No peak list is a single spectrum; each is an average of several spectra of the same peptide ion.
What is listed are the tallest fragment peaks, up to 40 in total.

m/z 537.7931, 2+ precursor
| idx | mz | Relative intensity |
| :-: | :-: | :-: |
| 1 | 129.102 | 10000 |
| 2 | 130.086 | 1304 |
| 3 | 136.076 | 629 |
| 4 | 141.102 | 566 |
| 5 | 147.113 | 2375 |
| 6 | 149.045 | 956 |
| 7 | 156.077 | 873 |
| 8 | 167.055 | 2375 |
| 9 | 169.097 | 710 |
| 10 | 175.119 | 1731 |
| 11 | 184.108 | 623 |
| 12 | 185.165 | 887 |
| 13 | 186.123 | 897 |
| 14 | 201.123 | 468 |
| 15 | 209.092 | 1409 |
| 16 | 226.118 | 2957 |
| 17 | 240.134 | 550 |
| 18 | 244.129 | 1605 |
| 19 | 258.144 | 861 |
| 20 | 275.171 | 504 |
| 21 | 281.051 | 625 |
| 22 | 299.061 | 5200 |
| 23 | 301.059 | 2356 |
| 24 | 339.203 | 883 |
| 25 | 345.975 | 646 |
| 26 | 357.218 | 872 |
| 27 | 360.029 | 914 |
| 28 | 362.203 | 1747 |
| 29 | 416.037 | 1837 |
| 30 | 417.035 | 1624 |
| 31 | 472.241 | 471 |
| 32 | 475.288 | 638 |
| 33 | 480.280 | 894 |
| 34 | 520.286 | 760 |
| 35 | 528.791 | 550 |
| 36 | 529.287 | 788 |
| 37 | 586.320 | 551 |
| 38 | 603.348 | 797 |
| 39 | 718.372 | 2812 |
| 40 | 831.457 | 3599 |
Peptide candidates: {"DKLDQLSQK": "99%"}
Modified residues: none
Molecular formula: C45H79N13O17
Calculated mass: 1073.5717 Da
Intensity explained: 55%
Cleavages seen: 8 of 8
From protein: Uncharacterized serine protease YdgD (ydgD, P76176)
Residues: 265-273
Matched peaks: 129.102: y1-H2O | 831.457: y7 | 226.118: b2-H2O | 718.372: y6 | 147.113: y1 | 362.203: y3 | 244.129: b2 | 130.086: y1-NH3 | 480.280: y8^2 | 339.203: b3-H2O | 357.218: internal KLD | 258.144: y2-NH3 | 603.348: y5 | 475.288: y4 | 586.320: y5-NH3 | 528.791: precursor-H2O^2 | 275.171: y2 | 472.241: b4

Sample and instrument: organism=Escherichia coli. Fragmentation = HCD.